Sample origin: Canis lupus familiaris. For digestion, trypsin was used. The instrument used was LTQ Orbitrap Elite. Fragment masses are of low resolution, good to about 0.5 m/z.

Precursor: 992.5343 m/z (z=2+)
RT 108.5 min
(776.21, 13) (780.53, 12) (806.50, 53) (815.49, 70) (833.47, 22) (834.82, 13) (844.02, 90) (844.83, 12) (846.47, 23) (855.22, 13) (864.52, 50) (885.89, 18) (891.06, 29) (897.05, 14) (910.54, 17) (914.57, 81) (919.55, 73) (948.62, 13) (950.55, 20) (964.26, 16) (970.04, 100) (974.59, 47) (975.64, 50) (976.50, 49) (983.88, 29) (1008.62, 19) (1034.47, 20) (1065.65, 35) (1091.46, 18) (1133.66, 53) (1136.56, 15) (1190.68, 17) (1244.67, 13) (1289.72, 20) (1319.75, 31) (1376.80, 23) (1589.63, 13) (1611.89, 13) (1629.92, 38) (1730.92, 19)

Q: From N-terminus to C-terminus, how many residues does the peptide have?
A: The peptide is 17 residues long.

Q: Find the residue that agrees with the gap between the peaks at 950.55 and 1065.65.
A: A difference of 115.10 is observed; it matches aspartate (D), residue mass 115.03.

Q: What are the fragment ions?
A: 806.50 -> y6+, 919.55 -> y7+ +L, 1034.47 -> y8+ +D, 1133.66 -> y9+ +V, 1319.75 -> y11+ +SV, 1629.92 -> y14+ +PNV, 815.49 -> y14++, 1730.92 -> y15+ +T, 914.57 -> y16++ +P, 950.55 -> b9+, 1065.65 -> b10+ +D, 855.22 -> b15++, 1611.89 -> y14-H2O+, 833.47 -> b8-H2O+, 983.88 -> prec-H2O++

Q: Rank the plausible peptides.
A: [Carbamidomethyl]-VPTPNVSVVDLTC[Carbamidomethyl]RLEK
Posterior probability: 0.90
Not ruled out: none close

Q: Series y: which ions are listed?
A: y6, y7, y8, y9, y11, y14, y15 and y16.

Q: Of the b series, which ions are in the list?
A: b9, b10 and b15.

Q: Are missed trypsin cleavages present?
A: n = 1; after R14.